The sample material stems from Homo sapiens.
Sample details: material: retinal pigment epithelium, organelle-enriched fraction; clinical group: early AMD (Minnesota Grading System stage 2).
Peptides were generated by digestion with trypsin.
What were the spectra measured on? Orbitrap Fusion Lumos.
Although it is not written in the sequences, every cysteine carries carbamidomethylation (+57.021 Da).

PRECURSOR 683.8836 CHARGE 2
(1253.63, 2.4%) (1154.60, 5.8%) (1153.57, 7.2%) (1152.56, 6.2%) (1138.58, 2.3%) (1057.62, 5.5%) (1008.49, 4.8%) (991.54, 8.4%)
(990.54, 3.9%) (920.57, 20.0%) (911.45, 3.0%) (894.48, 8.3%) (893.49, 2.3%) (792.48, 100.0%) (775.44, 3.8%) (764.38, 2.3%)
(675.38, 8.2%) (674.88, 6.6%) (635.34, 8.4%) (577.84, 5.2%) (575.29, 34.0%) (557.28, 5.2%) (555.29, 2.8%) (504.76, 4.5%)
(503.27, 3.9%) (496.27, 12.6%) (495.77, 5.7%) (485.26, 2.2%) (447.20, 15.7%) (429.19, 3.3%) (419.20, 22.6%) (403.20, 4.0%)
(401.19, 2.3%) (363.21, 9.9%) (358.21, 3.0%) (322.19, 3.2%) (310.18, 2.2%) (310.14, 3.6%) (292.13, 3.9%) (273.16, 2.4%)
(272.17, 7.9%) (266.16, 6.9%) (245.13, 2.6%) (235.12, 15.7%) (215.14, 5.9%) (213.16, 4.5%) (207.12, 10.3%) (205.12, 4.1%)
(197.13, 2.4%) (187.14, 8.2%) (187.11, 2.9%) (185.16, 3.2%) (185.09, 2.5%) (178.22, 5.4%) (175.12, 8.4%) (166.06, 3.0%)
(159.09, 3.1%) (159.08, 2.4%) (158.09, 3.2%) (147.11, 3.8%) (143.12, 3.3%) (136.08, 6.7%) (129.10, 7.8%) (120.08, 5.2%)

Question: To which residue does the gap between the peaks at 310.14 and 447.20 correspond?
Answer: Observed difference: 137.06. Matching residue: histidine (H). Residue mass: 137.06.

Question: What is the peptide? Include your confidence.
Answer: (-17.03)-QTPHKPFLLFR (prob. 99%)

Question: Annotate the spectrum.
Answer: y1 (175.12); y2 (322.19); y6 (792.48); y7 (920.57); y8 (1057.62); y9²⁺ (577.84); b3 (310.14); b4 (447.20); b5 (575.29); y1-NH3 (158.09); b3-H2O (292.13); b4-H2O (429.19); b5-H2O (557.28); a2 (185.09); a4 (419.20); parent-H2O²⁺ (674.88); parent-NH3²⁺ (675.38); internal PH-CO (207.12); internal PH (235.12); internal PF (245.13); internal HK (266.16); internal PFL (358.21); internal PHK (363.21); imm F (120.08)
Probable co-eluting peptide: ITSGPFEPDLYK/2 at m/z 683.85, with y1 (147.11); b2 (215.14); y2 (310.18); y5 (635.34); y6 (764.38); y7 (911.45); y10 (1152.56)